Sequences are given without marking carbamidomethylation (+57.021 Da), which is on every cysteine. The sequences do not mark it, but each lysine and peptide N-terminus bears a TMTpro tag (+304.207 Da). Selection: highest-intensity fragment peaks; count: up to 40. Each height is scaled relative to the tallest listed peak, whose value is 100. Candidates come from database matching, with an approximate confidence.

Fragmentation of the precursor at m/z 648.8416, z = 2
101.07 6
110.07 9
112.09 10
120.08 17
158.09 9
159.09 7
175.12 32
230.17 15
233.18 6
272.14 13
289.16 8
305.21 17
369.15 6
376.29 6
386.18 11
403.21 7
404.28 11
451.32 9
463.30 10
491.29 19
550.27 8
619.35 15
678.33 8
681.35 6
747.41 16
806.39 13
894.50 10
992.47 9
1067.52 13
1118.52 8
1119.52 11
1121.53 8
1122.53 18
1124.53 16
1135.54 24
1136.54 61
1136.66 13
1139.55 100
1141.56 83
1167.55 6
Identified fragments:
175.12 → y1+ +R
289.16 → y2+ +N
403.21 → y3+ +N
550.27 → y4+ +F
678.33 → y5+ +Q
806.39 → y6+ +Q
491.29 → b1+ +W
619.35 → b2+ +Q
747.41 → b3+ +Q
158.09 → y1-NH3+
272.14 → y2-NH3+
386.18 → y3-NH3+
463.30 → a1+
101.07 → Imm-Q
112.09 → Imm-R-NH3
120.08 → Imm-F
159.09 → Imm-W
305.21 → whole tag
Potential peptides:
1. WQQFNNR 99%
Modified residues: only the fixed ones; Calculated monoisotopic mass: 1295.6696 Da; Backbone bonds with an ion: 6 of 6; Source protein: Survival of motor neuron-related-splicing factor 30 (SMNDC1, O75940); Residues: 178-184; Organism: Homo sapiens

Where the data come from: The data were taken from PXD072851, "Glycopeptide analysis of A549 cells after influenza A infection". Experimental condition: organism: Homo sapiens; influenza A virus; strain: A549; material: cells; fraction: F14. The proteins underwent trypsin digestion. Dissociation method: HCD.